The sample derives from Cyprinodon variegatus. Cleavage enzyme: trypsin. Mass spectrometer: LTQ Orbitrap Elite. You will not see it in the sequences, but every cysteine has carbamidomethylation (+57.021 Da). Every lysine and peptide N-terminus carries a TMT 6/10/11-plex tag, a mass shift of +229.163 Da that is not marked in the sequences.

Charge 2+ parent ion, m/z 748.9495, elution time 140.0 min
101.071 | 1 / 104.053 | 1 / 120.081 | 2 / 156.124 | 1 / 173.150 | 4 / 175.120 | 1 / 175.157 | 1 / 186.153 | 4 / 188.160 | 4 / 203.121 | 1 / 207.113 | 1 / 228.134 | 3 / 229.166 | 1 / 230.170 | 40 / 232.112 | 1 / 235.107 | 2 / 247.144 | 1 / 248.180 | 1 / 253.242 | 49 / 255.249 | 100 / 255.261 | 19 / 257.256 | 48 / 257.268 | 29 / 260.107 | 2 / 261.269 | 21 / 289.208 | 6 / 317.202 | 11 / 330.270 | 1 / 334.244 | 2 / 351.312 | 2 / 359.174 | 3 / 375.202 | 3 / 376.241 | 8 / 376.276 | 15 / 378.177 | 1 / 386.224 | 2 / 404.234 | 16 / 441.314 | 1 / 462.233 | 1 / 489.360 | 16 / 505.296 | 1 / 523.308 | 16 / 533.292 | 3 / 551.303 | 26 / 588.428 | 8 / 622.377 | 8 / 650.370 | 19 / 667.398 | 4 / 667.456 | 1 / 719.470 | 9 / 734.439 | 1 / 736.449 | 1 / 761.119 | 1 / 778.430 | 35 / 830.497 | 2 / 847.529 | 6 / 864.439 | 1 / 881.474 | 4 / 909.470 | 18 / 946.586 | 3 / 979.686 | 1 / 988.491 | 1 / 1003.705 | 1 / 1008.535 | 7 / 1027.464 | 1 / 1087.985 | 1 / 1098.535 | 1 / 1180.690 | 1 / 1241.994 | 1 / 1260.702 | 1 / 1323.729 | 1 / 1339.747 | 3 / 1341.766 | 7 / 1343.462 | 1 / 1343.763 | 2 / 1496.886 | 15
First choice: SSFVQMVLK, probability 99%
Calculated mass: 1495.8838 Da | Bond coverage: 8 of 8 | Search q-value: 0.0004 | Protein match: Dehydrogenase/reductase (SDR family) member 13b.1 (A0A3Q2DP90) | Residues: 243-251 | Neutral mass: 1495.884 Da | Order not fixed by the main ion series: none
Explained peaks:
immonium Q	101.07
immonium M	104.05
immonium F	120.08
whole tag	230.17
a1	289.21
b1	317.20
VQM internal	359.17
FVQ internal	375.20
a2	376.24
y1	376.28
b2-H2O	386.22
b2	404.23
SFVQ internal	462.23
y2	489.36
a3	523.31
b3-H2O	533.29
b3	551.30
y3	588.43
a4	622.38
b4	650.37
y4	719.47
b5	778.43
y5-NH3	830.50
y5	847.53
a6	881.47
b6	909.47
b7	1008.54
y8	1180.69
p	1496.89